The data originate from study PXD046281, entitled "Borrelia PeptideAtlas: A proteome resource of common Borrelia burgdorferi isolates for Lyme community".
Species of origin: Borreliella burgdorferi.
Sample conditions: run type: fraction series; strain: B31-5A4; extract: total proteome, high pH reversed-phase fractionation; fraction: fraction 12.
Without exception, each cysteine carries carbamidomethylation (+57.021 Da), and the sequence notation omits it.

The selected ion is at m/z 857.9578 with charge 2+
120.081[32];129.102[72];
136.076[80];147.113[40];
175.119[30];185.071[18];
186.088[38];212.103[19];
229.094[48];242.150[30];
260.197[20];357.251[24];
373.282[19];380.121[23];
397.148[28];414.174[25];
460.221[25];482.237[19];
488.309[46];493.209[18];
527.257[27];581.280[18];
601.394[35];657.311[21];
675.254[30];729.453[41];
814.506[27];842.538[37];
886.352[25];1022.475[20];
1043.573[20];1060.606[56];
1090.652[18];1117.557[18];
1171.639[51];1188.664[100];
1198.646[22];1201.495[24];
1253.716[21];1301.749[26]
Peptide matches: unknown